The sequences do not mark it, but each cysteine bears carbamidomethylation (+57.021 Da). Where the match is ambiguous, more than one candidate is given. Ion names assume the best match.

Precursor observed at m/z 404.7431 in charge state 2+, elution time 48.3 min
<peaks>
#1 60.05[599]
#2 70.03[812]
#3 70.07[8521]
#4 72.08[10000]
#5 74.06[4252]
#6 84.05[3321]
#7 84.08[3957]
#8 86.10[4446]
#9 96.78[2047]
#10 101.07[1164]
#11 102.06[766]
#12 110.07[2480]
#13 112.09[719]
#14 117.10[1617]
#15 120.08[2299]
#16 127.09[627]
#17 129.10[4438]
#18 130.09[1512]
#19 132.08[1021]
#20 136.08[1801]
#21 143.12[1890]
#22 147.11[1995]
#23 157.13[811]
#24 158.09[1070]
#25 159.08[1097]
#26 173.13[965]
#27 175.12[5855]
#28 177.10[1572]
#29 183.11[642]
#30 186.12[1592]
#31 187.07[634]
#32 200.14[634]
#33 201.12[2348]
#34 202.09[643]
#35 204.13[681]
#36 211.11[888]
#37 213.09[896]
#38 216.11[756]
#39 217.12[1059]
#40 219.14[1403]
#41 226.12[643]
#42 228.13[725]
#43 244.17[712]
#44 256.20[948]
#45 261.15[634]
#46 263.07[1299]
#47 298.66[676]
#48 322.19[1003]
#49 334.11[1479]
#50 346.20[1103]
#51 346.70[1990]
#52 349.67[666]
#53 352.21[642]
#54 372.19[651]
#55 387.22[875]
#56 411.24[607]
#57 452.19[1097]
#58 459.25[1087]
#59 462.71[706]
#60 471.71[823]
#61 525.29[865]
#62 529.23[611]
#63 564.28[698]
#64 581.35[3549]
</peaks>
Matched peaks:
175.12: y1
411.24: y3
581.35: y5
228.13: b2
158.09: y1-NH3
346.70: y6-NH3^2
211.11: b2-NH3
200.14: a2
72.08: immonium V
84.05: immonium Q-NH3
86.10: immonium L/I
101.07: immonium Q
110.07: immonium H
112.09: immonium R-NH3
Interpretation: VQGLVHR
Confidence: 30%

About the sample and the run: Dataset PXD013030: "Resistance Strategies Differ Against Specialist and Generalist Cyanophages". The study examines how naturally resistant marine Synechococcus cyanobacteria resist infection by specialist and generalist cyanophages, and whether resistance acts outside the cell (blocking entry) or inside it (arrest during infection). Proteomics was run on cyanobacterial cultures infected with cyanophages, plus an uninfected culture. The sample: organism: Synechococcus; treatment: cyanophage infection. Peptides were produced with trypsin as the protease. Acquisition: HCD on Q Exactive.